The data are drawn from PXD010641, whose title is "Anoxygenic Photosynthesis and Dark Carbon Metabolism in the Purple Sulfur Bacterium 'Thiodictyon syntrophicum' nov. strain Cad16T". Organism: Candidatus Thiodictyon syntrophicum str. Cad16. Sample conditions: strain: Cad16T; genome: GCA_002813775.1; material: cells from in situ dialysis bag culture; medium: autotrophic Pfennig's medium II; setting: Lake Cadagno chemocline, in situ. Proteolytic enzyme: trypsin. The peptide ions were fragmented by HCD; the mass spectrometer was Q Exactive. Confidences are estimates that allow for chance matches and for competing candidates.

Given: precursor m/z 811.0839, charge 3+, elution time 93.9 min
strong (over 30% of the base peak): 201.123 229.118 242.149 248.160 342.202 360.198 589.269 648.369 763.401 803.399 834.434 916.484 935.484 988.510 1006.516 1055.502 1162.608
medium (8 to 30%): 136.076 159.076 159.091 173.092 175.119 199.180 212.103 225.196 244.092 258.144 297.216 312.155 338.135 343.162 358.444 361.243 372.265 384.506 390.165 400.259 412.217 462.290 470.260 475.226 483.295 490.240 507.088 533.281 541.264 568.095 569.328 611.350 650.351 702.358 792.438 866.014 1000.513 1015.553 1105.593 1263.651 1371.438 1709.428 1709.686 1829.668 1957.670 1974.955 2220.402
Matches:
1. DLLQVDQDQITGVATADWTLTK (99%)
PTMs: none | Molecular formula: C106H171N27O38 | Calculated monoisotopic mass: 2430.2278 Da | Precursor mass error: +0.8 ppm | Explained intensity: 58% | Backbone bonds with an ion: 16 of 21 | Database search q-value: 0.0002 | Precursor neutral mass: 2430.230 Da | Order not fixed by the main ion series: D1-L2, D6-Q9, T21-K22
Identified fragments:
248.160	y2
361.243	y3
462.290	y4
648.369	y5
763.401	y6
834.434	y7
935.484	y8
1006.516	y9
1105.593	y10
1162.608	y11
1263.651	y12
229.118	b2
342.202	b3
470.260	b4
569.328	b5
1055.502	b9
988.510	y9-H2O
201.123	a2
159.076	int. TG
173.092	int. AT
242.149	int. LQ
244.092	int. DQ
258.144	int. TGV
343.162	int. QVD
159.091	imm. W